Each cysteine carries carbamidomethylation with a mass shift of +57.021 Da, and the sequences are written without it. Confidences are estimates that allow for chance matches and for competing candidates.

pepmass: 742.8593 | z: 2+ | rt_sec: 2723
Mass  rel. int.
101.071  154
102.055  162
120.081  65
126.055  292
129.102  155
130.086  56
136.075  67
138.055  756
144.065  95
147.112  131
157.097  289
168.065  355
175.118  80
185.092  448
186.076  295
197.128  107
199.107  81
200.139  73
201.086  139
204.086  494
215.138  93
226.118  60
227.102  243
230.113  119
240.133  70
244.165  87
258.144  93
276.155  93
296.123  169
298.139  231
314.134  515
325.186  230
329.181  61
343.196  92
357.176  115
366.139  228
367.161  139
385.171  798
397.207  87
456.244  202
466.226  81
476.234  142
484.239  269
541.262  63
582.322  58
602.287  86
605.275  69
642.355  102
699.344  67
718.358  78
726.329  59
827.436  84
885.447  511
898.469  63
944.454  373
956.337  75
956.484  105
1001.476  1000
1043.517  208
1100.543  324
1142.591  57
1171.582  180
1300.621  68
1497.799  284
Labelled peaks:
147.112  y1 +K
276.155  y2 +E
476.234  y4 +AE
605.275  y5 +E
718.358  y6 +L
944.454  y8 +PE
1001.476  y9 +G
1100.543  y10 +V
1171.582  y11 +A
1300.621  y12 +E
699.344  y13(2+) +P
185.092  b2 +SP
314.134  b3 +E
385.171  b4 +A
484.239  b5 +V
541.262  b6 +G
129.102  y1-18
130.086  y1-17
258.144  y2-18
296.123  b3-18
367.161  b4-18
466.226  b5-18
157.097  a2
357.176  a4
456.244  a5
199.107  internal PE-28
201.086  internal EA
227.102  internal PE
298.139  internal PEA
325.186  internal AVGP
397.207  internal PEAV
102.055  imm. E
Likeliest peptide: SPEAVGPELEAEEK
Confidence: 0.99
Residues the ladder does not order: P7-E8, A11-E12

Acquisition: The specimen is from Homo sapiens. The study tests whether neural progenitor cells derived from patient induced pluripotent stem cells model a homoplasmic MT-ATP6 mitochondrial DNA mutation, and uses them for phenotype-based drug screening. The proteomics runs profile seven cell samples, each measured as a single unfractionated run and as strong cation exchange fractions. Experimental condition: method: strong cation exchange fractionation; extract: strong cation exchange peptide fraction; fraction: SCX fraction 3. The proteins had been digested by trypsin. Peptides were fragmented with HCD.